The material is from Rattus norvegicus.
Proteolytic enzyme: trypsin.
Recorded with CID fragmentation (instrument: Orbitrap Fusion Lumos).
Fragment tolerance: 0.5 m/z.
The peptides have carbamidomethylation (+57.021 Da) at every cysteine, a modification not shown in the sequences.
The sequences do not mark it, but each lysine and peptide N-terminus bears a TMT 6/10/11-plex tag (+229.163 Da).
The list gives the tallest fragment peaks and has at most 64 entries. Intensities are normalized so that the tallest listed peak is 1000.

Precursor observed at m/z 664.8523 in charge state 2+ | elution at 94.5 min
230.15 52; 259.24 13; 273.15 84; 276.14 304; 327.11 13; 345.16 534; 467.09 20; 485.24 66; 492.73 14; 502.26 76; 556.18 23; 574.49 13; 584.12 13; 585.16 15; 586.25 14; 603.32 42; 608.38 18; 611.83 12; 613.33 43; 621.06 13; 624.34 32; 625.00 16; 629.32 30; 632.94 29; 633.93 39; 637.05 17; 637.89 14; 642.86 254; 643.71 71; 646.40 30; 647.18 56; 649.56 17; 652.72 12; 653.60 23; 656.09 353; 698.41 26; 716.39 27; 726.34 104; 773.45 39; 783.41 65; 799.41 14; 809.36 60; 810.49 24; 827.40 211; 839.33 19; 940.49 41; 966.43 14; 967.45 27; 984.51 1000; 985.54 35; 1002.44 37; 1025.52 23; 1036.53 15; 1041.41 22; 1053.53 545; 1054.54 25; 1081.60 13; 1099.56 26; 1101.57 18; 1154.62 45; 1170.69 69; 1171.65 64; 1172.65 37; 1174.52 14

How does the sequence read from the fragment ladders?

Precursor: m/z 664.8523; charge: 2+; neutral mass: 1327.690 Da.

y series, C-terminal end first, starting from the mass of water plus a proton (19.018):
y2 276.14: +257.12 = maybe A + W, or C(+57.02) + P, or E + Q, or R + T; order not shown
y4 502.26: +226.12 = maybe E + P, or L/I + L/I; order not shown
y5 603.32: +101.06 = T
y6 716.39: +113.07 = L/I
y7 773.45: +57.06 = G
y9 984.51: +211.06 = maybe N + P; order not shown
MH+ minus the last y ion: 344.19 = D with the terminal +229.16

For the b series, read from the N-terminus and start from a proton (1.007):
b1 345.16: +344.15 = D with the terminal +229.16
b3 556.18: +211.02 = maybe N + P; order not shown
b4 613.33: +57.15 = G
b5 726.34: +113.01 = L/I
b6 827.40: +101.06 = T
b8 1053.53: +226.13 = maybe E + P, or L/I + L/I; order not shown
b9 1154.62: +101.09 = T
Step from the final b ion to the whole peptide (MH+ - H2O): 156.07 = R

Partial sequence: D[gap 211.02]GLT[gap 226.13]TR. Each L may be isoleucine.

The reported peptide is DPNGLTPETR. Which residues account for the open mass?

PN weighs 211.096, for the gap of 211.02.
PE weighs 226.095, for the gap of 226.13.
The peptide's calculated mass is 1327.693 Da.

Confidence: very high, 99%
Matched peaks: 276.14 y(2), 345.16 b(1), 485.24 y(4)-NH3, 502.26 y(4), 556.18 b(3), 603.32 y(5), 613.33 b(4), 656.09 prec-H2O++, 716.39 y(6), 726.34 b(5), 773.45 y(7), 809.36 b(6)-H2O, 827.40 b(6), 967.45 y(9)-NH3, 984.51 y(9), 985.54 y(9) isotope, 1025.52 a(8), 1053.53 b(8), 1054.54 b(8) isotope, 1154.62 b(9)